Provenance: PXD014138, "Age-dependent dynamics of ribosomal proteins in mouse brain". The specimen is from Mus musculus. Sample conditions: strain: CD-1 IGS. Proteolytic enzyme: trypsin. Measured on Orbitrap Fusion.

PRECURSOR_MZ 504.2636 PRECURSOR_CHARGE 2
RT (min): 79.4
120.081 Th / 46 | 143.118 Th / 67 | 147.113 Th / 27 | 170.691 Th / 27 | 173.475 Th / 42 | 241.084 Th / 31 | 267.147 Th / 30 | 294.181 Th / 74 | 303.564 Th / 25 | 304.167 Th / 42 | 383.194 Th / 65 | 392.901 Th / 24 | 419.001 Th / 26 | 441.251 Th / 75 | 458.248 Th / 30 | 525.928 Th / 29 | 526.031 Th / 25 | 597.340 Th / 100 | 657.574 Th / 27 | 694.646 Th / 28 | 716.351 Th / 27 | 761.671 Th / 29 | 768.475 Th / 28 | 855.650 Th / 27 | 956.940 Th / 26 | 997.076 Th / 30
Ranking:
- [Gln->pyro-Glu]-QEGIGVFFK [0.99]
Calculated monoisotopic mass: 1006.5124 Da
Intensity explained: 39%
Precursor neutral mass: 1006.513 Da
Residues whose order the peaks leave open: Q1-E2, G3-I4, G5-V6
Fragment matches: {"147.113": "y1+", "294.181": "y2+", "441.251": "y3+", "597.340": "y5+", "241.084": "b2+", "304.167": "internal GVF", "120.081": "F immonium"}